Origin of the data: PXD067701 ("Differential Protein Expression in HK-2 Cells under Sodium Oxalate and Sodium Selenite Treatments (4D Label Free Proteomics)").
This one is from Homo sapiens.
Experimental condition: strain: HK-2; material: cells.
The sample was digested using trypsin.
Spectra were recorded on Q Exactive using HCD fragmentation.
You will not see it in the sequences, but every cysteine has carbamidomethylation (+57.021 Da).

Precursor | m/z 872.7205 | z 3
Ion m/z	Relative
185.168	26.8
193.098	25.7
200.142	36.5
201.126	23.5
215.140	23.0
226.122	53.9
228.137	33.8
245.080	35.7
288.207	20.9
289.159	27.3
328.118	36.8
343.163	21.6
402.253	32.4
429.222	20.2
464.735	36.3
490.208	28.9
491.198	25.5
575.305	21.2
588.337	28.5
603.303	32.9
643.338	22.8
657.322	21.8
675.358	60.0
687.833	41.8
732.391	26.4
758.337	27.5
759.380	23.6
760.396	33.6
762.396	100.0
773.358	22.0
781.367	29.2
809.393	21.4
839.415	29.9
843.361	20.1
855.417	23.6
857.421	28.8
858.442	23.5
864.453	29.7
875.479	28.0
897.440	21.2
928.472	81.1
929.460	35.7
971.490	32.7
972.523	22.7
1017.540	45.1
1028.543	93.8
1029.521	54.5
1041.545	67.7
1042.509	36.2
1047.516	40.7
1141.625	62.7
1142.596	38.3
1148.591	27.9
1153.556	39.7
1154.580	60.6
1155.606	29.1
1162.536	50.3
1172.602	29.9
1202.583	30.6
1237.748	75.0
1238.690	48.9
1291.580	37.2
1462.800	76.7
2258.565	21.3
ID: DETYFVYDEYEDGDLSSWINR (very strong)
Chemical formula: C117H158N26O43; Theoretical neutral mass: 2615.0976 Da; Cleavages seen: 10 of 20; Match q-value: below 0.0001; Precursor neutral mass: 2615.140 Da
Assignments: 289.159 [y2], 402.253 [y3], 588.337 [y4], 675.358 [y5], 762.396 [y6], 875.479 [y7], 1047.516 [y9], 1162.536 [y10], 1291.580 [y11], 245.080 [b2], 858.442 [y7-NH3], 1029.521 [y9-H2O], 328.118 [b3-H2O]